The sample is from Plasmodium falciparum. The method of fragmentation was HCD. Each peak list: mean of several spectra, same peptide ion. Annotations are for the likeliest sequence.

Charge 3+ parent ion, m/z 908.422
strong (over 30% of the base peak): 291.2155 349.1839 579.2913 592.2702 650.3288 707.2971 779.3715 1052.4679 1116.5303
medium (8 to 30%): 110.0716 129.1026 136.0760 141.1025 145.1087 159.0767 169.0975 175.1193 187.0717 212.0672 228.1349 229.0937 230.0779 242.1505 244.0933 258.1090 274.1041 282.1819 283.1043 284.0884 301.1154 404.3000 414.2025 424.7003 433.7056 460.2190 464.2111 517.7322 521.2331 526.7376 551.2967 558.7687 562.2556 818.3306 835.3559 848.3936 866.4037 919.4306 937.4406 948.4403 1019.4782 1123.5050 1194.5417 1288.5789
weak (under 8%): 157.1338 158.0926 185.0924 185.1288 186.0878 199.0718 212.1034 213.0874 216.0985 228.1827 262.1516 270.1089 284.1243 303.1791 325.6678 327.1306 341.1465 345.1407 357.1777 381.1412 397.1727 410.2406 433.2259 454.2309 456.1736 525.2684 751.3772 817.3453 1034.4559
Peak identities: y_1 at 175.1193 | y_2 at 262.1516 | y_3 at 349.1839 | y_4 at 464.2111 | y_5 at 521.2331 | y_6 at 592.2702 | y_7 at 707.2971 | y_8 at 835.3559 | y_9 at 948.4403 | y_10 at 1019.4782 | y_11 at 1116.5303 | y_11++ at 558.7687 | y_13 at 1288.5789 | b_2 at 303.1791 | b_4 at 579.2913 | b_5 at 650.3288 | b_6 at 779.3715 | b_7 at 866.4037 | b_8 at 937.4406 | b_9 at 1052.4679 | b_10 at 1123.5050 | b_11 at 1194.5417 | y_1-NH3 at 158.0926 | y_8-H2O at 817.3453 | y_8-NH3 at 818.3306 | b_7-H2O at 848.3936 | b_8-H2O at 919.4306 | b_9-H2O at 1034.4559 | a_4 at 551.2967 | a_6 at 751.3772 | PA-CO internal at 141.1025 | AL-CO internal at 157.1338 | SA internal at 159.0767 | PA internal at 169.0975 | DP-CO internal at 185.0924 | AL internal at 185.1288 | QG internal at 186.0878 | AD internal at 187.0717 | DP internal at 213.0874 | QD-CO internal at 216.0985 | LQ internal at 242.1505 | QD internal at 244.0933 | ADA internal at 258.1090 | GDP internal at 270.1089 | SAD internal at 274.1041 | PAL internal at 282.1819 | DPA internal at 284.1243 | QGD internal at 301.1154 | GDPA internal at 341.1465 | SADA internal at 345.1407 | LQD internal at 357.1777 | PALQ internal at 410.2406 | LQGD internal at 414.2025 | PALQD internal at 525.2684 | cleaved tag at 145.1087
Sequence: [iTRAQ4plex]-GTEFAESADAALQGDPALQDAGDSSR, almost certain, 99%
Modified residues: an iTRAQ 4-plex tag on the N-terminus
Calculated monoisotopic mass: 2722.2440 Da
Backbone bonds with an ion: 21 of 25
Order not fixed by the main ion series: G1-T2, E3-F4, L12-Q13, G14-D15